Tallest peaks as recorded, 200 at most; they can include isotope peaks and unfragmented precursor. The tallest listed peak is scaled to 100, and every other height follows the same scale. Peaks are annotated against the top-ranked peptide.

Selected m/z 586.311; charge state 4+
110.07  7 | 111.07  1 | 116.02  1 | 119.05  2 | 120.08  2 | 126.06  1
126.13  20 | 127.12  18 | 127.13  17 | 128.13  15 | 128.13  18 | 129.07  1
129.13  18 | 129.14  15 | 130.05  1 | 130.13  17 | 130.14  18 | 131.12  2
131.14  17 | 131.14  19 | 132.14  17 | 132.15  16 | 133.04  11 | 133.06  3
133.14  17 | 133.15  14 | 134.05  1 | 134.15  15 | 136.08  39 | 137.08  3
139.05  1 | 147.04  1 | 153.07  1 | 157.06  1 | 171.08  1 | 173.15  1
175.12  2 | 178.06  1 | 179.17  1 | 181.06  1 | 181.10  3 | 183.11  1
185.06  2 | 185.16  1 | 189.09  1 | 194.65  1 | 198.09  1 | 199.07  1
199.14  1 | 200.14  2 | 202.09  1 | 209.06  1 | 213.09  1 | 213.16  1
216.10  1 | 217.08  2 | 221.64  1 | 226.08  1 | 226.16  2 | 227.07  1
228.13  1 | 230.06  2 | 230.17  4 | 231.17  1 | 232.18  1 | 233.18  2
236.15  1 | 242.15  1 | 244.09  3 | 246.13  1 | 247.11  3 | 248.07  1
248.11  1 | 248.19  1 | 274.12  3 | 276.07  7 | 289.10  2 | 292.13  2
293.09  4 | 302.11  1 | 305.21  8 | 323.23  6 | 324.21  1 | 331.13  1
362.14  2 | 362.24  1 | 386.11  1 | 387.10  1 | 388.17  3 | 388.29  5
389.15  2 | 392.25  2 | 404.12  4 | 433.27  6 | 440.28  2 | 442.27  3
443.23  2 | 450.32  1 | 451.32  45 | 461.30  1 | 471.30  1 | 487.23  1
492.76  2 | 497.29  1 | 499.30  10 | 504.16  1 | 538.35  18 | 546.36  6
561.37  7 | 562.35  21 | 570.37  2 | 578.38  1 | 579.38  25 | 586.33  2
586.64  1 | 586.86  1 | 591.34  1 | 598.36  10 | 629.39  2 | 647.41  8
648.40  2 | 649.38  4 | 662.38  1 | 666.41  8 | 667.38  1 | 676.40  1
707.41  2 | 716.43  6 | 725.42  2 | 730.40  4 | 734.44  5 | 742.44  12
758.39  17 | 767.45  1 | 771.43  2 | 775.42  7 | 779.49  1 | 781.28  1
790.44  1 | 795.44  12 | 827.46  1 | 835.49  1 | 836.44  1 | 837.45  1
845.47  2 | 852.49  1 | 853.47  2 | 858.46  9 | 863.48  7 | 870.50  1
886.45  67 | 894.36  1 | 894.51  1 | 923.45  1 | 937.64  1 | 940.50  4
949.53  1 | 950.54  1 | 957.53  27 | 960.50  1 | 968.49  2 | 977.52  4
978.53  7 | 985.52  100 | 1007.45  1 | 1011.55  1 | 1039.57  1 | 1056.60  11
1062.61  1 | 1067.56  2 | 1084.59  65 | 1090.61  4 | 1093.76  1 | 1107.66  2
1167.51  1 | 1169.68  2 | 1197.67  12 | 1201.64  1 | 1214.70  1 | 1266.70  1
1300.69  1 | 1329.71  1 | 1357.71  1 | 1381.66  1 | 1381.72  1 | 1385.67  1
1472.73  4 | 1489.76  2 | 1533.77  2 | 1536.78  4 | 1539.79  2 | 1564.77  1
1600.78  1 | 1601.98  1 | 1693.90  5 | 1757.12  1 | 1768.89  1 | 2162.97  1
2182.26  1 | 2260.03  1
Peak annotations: 451.32 (y1 +K[TMTpro]); 226.16 (y1 2+); 579.38 (y2 +Q); 742.44 (y3 +Y); 870.50 (y4 +Q); 362.24 (b1 +[TMTpro]-G); 499.30 (b2 +H); 598.36 (b3 +V); 758.39 (b4 +C[Carbamidomethyl]); 886.45 (b5 +Q); 985.52 (b6 +V); 1084.59 (b7 +V); 1197.67 (b8 +I); 1357.71 (b9 +C[Carbamidomethyl]); 1472.73 (b10 +D); 1600.78 (b11 +Q); 561.37 (y2-H2O); 562.35 (y2-NH3); 725.42 (y3-NH3); 852.49 (y4-H2O); 853.47 (y4-NH3); 968.49 (b6-NH3); 1067.56 (b7-NH3); 471.30 (a2); 570.37 (a3); 730.40 (a4); 858.46 (a5); 957.53 (a6); 1056.60 (a7); 1169.68 (a8); 1329.71 (a9); 185.16 (int. VI-CO); 199.14 (int. VV); 200.14 (int. QV-CO); 213.16 (int. VI); 216.10 (int. DQ-CO); 228.13 (int. QV); 244.09 (int. DQ); 246.13 (int. IC[Carbamidomethyl]-CO); 248.07 (int. C[Carbamidomethyl]D-CO); 274.12 (int. IC[Carbamidomethyl]); 276.07 (int. C[Carbamidomethyl]D); 289.10 (int. C[Carbamidomethyl]Q); 292.13 (int. QY); 388.17 (int. VC[Carbamidomethyl]Q); 389.15 (int. IC[Carbamidomethyl]D); 404.12 (int. C[Carbamidomethyl]DQ); 440.28 (int. QVVI); 487.23 (int. VC[Carbamidomethyl]QV); 110.07 (immonium H); 133.04 (immonium C(cam)); 136.08 (immonium Y); 305.21 (cleaved tag); 126.13 (reporter ion); 127.12 (reporter ion); 127.13 (reporter ion); 128.13 (reporter ion); 128.13 (reporter ion); 129.13 (reporter ion); 129.14 (reporter ion); 130.13 (reporter ion); 130.14 (reporter ion); 131.14 (reporter ion); 131.14 (reporter ion); 132.14 (reporter ion); 132.15 (reporter ion); 133.14 (reporter ion); 133.15 (reporter ion); 134.15 (reporter ion); 111.07 (immonium H 13C); 137.08 (immonium Y 13C)
Possible identities:
  [TMTpro]-GHVC[Carbamidomethyl]QVVIC[Carbamidomethyl]DQYQK[TMTpro] - very strong
Matched intensity: 77%
Cleavages seen: 13 of 13
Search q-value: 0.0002
Precursor neutral mass: 2341.215 Da
Residues whose order the peaks leave open: none
Further peaks fit a co-eluting peptide: [TMTpro]-QLTSENLQSK[TMTpro] (3+), giving 538.35 (y2); 546.36 (b2); 647.41 (b3); 666.41 (y3); 734.44 (b4); 779.49 (y4); 863.48 (b5); 977.52 (b6); 1090.61 (b7)

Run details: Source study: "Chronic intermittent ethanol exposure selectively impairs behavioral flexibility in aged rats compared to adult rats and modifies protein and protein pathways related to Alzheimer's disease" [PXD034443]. Taxon: Rattus norvegicus. Conditions of this sample: material: hippocampus; time: young adult (8 weeks old at start); tmt mix: ethanol gavage and water gavage rats; fraction: 3. The digesting enzyme was trypsin. MS/MS acquired on Q Exactive HF.